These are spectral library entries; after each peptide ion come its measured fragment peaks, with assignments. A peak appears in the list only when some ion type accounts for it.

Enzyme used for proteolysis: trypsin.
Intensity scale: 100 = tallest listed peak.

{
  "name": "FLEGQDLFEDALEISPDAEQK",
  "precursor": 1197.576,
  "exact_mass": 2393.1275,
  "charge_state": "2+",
  "masses": [120.081, 147.113, 201.124, 233.165, 258.146, 261.160, 275.172, 277.116, 297.120, 301.115, 315.130, 376.187, 386.204, 390.204, 404.213, 430.158, 475.253, 558.249, 575.276, 590.280, 672.292, 687.331, 690.306, 756.352, 774.363, 785.378, 803.392, 887.446, 932.444, 950.455, 998.471, 1016.487, 1079.495, 1129.579, 1200.613, 1315.631, 1426.665, 1444.680, 1591.748, 1704.827, 1819.834],
  "heights": [14, 4, 4, 19, 6, 14, 7, 2, 7, 6, 6, 5, 8, 6, 6, 6, 16, 7, 5, 6, 11, 80, 16, 9, 100, 6, 7, 36, 7, 7, 11, 40, 7, 19, 18, 25, 8, 27, 29, 8, 5],
  "ann": ["Imm-F", "y1", "IS internal", "a2", "y2-NH3", "b2", "y2", "FE internal", "EGQ-H2O internal", "GQD internal", "EGQ internal", "DLF internal", "y3-H2O", "b3", "y3", "EGQD internal", "y4", "b5-NH3", "b5", "y5", "b6-H2O", "y6", "b6", "y7-H2O", "y7", "b7-H2O", "b7", "y8", "b8-H2O", "b8", "y9-H2O", "y9", "b9", "y10", "y11", "y12", "y13-H2O", "y13", "y14", "y15", "y16"]
}
Confidence: 99%

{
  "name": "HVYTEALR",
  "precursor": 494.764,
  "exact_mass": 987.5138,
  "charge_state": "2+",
  "masses": [102.055, 110.071, 136.075, 158.093, 175.119, 209.140, 237.135, 271.176, 342.214, 359.240, 382.188, 589.332, 701.328, 752.393, 833.445, 851.462, 988.526],
  "heights": [1, 56, 2, 2, 11, 56, 27, 2, 2, 5, 5, 11, 2, 100, 1, 43, 22],
  "ann": ["Imm-E", "Imm-H", "Imm-Y", "y1-NH3", "y1", "a2", "b2", "y2-NH3", "y3-NH3", "y3", "b3-H2O", "y5", "b6", "y6", "y7-H2O", "y7", "parent"]
}
Confidence: 99%